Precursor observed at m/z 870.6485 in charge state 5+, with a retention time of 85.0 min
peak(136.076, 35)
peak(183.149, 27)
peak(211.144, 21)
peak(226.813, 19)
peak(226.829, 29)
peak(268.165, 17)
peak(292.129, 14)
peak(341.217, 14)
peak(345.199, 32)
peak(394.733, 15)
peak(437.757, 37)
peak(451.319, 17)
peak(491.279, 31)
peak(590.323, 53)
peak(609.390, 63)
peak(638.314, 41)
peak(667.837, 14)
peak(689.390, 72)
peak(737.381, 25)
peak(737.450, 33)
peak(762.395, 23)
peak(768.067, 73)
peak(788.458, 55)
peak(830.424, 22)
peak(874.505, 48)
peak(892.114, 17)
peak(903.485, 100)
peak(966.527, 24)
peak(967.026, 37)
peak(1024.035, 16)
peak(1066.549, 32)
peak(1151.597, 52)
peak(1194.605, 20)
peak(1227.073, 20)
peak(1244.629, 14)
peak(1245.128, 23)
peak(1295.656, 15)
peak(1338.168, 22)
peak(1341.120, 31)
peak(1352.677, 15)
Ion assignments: 451.319: y1 | 609.390: y3 | 737.450: y4 | 874.505: y5 | 437.757: y5++ | 966.527: y14++ | 1024.035: y15++ | 1151.597: y18++ | 768.067: y18+++ | 1244.629: y20++ | 892.114: y21+++ | 590.323: b3 | 689.390: b4 | 788.458: b5 | 903.485: b6 | 1066.549: b7 | 1194.605: b8 | 1295.656: b9 | 1352.677: b10 | 183.149: internal PI-CO | 211.144: internal PI | 268.165: internal GPI | 292.129: internal YQ | 136.076: imm. Y | 967.026: y14++ isotope | 1245.128: y20++ isotope
Top candidate: (tmtpro)-NGNVVDYQTGPIIWGEPGTN(deam)GQHAFYQLIHQGTK(tmtpro)
Estimated probability: 0.95
Next best: none close
Modifications: a TMTpro tag on the N-terminus, deamidation on N20 and a TMTpro tag on K34
Molecular formula: C184[13C]14H296N48[15N]4O58
Monoisotopic mass: 4348.2162 Da
Intensity explained: 73%
Bond coverage: 17 of 33

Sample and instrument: Digestion was done with trypsin. Instrument for these spectra: Orbitrap Fusion Lumos.